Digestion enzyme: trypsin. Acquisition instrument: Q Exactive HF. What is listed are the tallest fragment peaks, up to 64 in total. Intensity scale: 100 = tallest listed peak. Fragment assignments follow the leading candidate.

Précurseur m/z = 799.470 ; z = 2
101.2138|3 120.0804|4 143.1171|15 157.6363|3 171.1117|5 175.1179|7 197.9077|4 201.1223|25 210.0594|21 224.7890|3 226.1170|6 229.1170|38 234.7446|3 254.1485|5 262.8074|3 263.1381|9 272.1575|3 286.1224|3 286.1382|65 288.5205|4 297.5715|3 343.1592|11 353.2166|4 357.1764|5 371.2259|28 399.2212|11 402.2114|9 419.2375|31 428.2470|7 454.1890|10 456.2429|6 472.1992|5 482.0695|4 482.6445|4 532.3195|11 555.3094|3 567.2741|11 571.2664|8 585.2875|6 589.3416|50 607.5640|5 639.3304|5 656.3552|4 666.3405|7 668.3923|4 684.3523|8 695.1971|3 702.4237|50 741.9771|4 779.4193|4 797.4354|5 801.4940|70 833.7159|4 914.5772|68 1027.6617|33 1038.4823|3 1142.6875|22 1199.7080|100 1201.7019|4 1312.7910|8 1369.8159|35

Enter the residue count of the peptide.
Number of residues: 15.

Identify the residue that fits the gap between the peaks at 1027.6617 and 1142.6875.
The gap is 115.0258, which matches aspartate (D), residue mass 115.0269.

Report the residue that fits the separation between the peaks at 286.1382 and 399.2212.
The distance between the peaks is 113.0830, which fits the residue mass of leucine or isoleucine (L/I), 113.0841.

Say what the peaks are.
* 1199.7080 = y11+
* 801.4940 = y7+
* 914.5772 = y8+
* 286.1382 = b3+
* 702.4237 = y6+
* 589.3416 = y5+
* 229.1170 = b2+
* 1369.8159 = y13+
* 1027.6617 = y9+
* 419.2375 = y3+
* 371.2259 = a4+
* 201.1223 = a2+
* 1142.6875 = y10+
* 143.1171 = int GI-CO
* 399.2212 = b4+
* 343.1592 = int GIGD
* 532.3195 = y4+
* 402.2114 = y3-NH3+
* 1312.7910 = y12+
* 684.3523 = b7+
* 571.2664 = b6+
* 175.1179 = y1+
* 666.3405 = b7-H2O+
* 428.2470 = a5+
* 456.2429 = b5+
* 797.4354 = b8+
* 357.1764 = int EGIG
* 171.1117 = int GI
* 779.4193 = b8-H2O+
* 120.0804 = imm(F)
* 656.3552 = a7+

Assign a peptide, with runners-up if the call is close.
VEGIGDLIVLGLPFR - very strong

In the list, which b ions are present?
b2, b3, b4, b5, b6, b7 and b8.

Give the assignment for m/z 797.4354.
Peak m/z 797.4354 -> b8+: the first 8 residues (VEGIGDLI), charge 1+.

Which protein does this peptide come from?
TAR DNA-binding protein 43-like (LOC116303252, A0A6P8IP16, Actinia tenebrosa), residues 107 to 121.

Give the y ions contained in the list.
y1, y3, y4, y5, y6, y7, y8, y9, y10, y11, y12 and y13.